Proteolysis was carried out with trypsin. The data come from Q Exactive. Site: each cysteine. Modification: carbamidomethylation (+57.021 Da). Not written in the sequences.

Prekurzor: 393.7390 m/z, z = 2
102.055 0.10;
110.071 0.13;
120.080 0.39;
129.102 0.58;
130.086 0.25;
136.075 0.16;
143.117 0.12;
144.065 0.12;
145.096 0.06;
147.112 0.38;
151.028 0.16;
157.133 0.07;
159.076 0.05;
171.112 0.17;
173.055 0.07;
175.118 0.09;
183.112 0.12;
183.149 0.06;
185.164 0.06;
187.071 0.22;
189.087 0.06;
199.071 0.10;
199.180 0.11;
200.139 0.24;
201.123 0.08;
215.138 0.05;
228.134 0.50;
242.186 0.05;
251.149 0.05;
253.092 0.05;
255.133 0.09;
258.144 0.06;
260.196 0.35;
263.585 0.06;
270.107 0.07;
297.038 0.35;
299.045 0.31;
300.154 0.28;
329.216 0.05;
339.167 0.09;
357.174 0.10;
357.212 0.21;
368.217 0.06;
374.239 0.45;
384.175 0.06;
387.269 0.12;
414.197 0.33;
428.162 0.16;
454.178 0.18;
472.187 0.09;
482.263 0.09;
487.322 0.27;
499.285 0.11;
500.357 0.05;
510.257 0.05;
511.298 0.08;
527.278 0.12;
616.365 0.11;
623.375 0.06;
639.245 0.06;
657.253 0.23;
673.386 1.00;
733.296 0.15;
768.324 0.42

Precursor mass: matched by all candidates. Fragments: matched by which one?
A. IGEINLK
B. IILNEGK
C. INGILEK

The answer is A.

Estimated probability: 99%
Peak identities: 102.055 -> imm. E, 129.102 -> y1-H2O, 130.086 -> y1-NH3, 143.117 -> a2, 147.112 -> y1, 171.112 -> b2, 242.186 -> y2-H2O, 260.196 -> y2, 300.154 -> b3, 339.167 -> internal EIN-H2O, 357.174 -> internal EIN, 357.212 -> y3-NH3, 374.239 -> y3, 414.197 -> internal GEIN, 487.322 -> y4, 499.285 -> a5, 510.257 -> b5-NH3, 527.278 -> b5, 616.365 -> y5, 673.386 -> y6